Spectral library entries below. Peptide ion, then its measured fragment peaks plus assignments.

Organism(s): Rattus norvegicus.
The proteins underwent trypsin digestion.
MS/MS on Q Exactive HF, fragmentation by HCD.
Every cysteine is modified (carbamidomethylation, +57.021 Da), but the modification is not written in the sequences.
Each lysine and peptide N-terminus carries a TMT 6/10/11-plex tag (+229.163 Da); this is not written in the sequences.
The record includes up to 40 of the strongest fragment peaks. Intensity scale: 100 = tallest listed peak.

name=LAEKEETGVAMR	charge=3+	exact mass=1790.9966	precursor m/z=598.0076
104.053,11 "M immonium"; 110.072,18; 112.087,7 "R-NH3 immonium"; 158.092,13 "y1-NH3+"; 175.119,56 "y1+"; 216.673,6; 230.171,52 "cleaved tag"; 248.181,11; 289.132,11 "y2-NH3+"; 304.294,10
315.259,8 "a1+"; 343.255,18 "b1+"; 376.277,17; 414.293,7 "b2+"; 443.820,5; 477.323,6; 501.325,5; 515.322,13 "b5++"; 533.286,9 "y5+"; 543.329,8 "b3+"
579.847,17 "b6++"; 583.331,6; 591.373,13; 592.331,7 "precursor-NH3+++"; 592.669,9 "precursor-NH3+++ isotope"; 625.343,11 "y9++"; 634.328,18 "y6+"; 658.877,31 "b8++"; 689.870,7 "y10++"; 694.413,14
708.416,37 "b9++"; 725.384,21 "y11++"; 743.931,62 "b10++"; 763.379,12 "y7+"; 781.922,19; 809.439,24; 816.964,7; 817.442,40; 817.945,86; 818.446,100
Probability correct: 99%

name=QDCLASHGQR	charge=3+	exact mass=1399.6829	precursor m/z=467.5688
110.072,65 "H immonium"; 112.087,12 "R-NH3 immonium"; 116.017,22; 133.043,12 "C(cam) immonium"; 136.076,11; 158.092,11 "y1-NH3+"; 175.119,53 "y1+"; 195.088,9 "int(HG)"; 217.481,8; 217.521,9
218.188,9; 218.211,23; 230.171,31 "cleaved tag"; 248.181,13; 249.134,23 "y4++"; 292.649,11 "y5++"; 353.992,100; 358.228,9 "b1+"; 360.198,37 "y3+"; 376.276,22
458.754,14; 459.238,8; 472.270,13; 473.259,29 "b2+"; 490.284,19; 497.258,28 "y4+"; 504.245,10; 539.338,10; 542.280,13; 584.291,58 "y5+"
618.298,11; 633.287,62 "b3+"; 653.388,10; 655.330,40 "y6+"; 746.372,23 "b4+"; 776.395,11; 777.389,13; 778.376,15; 817.410,9 "b5+"; 904.439,10 "b6+"
Probability correct: 99%

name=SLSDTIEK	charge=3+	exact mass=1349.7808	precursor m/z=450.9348
102.055,100 "E immonium"; 104.053,13; 110.072,9; 111.056,10; 120.081,53; 139.050,23; 171.077,10; 196.072,23; 199.072,66; 230.170,49 "cleaved tag"
268.093,13; 270.191,42; 284.702,9; 298.192,18; 298.699,20; 315.260,20; 322.194,10; 343.254,70; 358.230,12; 376.276,55 "y1+"
395.726,13; 418.731,38; 456.339,75; 457.296,11; 472.296,12; 487.308,15 "y2-H2O+"; 505.318,68 "y2+"; 539.376,26; 557.387,46; 588.342,9
596.399,9; 614.411,47; 632.344,32 "b4+"; 673.450,17; 689.380,16; 701.449,16 "y4-H2O+"; 715.386,11 "b5-H2O+"; 733.394,26 "b5+"; 752.456,17; 770.462,61
Probability correct: 95%

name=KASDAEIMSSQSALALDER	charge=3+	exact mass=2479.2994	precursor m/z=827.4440
110.072,14; 175.119,27 "y1+"; 230.170,20 "cleaved tag"; 248.181,24; 304.162,79 "y2+"; 376.277,14; 430.766,55 "b4++"; 516.807,16; 530.306,12; 530.806,100 "b6++"
573.350,15; 587.348,90 "b7++"; 603.308,21 "y5+"; 652.869,49 "b8++"; 687.379,11 "b9-H2O++"; 696.384,26 "b9++"; 714.428,19; 716.395,18 "y6+"; 730.897,12 "b10-H2O++"; 787.434,19 "y7+"
794.928,11 "b11-H2O++"; 795.440,11; 800.491,14; 803.928,17 "b11++"; 821.443,18 "precursor-H2O+++"; 822.429,19; 838.441,11 "b12-H2O++"; 847.445,14 "b12++"; 873.957,13 "b13-H2O++"; 874.462,53 "y8+"
882.964,11 "b13++"; 883.464,14 "b13++ isotope"; 1002.526,16 "y9+"; 1060.608,17 "b6+"; 1089.563,40 "y10+"; 1162.599,14; 1173.690,13 "b7+"; 1176.588,42 "y11+"; 1307.628,33 "y12+"; 1620.789,11 "y15+"
Probability correct: 99%